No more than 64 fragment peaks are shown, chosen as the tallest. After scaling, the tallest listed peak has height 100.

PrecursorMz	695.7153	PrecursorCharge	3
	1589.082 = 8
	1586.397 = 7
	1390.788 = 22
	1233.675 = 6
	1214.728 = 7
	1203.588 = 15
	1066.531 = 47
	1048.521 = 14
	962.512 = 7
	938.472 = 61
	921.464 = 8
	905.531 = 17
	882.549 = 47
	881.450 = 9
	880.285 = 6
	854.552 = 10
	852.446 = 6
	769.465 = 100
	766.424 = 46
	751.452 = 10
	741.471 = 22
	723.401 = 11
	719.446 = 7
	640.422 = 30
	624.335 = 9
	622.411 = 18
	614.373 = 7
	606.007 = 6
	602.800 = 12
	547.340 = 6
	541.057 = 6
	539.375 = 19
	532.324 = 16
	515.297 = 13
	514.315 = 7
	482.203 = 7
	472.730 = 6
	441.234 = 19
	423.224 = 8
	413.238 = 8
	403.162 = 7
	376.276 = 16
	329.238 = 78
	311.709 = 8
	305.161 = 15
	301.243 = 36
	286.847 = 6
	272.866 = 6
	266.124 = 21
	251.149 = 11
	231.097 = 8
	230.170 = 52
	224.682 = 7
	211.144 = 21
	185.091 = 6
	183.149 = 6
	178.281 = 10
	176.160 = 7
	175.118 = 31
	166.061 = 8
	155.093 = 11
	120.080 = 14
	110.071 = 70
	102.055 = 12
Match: (tmt)-VPLTEIHQGDFSPLFR (0.99)
Modifications: a TMT 6/10/11-plex tag on the N-terminus
Chemical formula: C94[13C]4H150N23[15N]O26
Calculated monoisotopic mass: 2084.1258 Da
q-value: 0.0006
Order taken from the database: P2-L3, F11-S12, P13-F15
Ion assignments: immonium E (102.055) | immonium H (110.071) | immonium F (120.080) | y1 (175.118) | int PL-28 (183.149) | int SP (185.091) | int PL (211.144) | cleaved tag (230.170) | int TE (231.097) | int IH (251.149) | int HQ (266.124) | a1 (301.243) | y2-17 (305.161) | b1 (329.238) | int PLTE (441.234) | y4-18 (514.315) | y4-17 (515.297) | y4 (532.324) | b3 (539.375) | b4-18 (622.411) | b4 (640.422) | a5 (741.471) | b5-18 (751.452) | y6 (766.424) | b5 (769.465) | a6 (854.552) | y7 (881.450) | b6 (882.549) | y8 (938.472) | y9-18 (1048.521) | y9 (1066.531) | y10 (1203.588)

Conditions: Cleaved with trypsin. Source instrument: Orbitrap Fusion Lumos.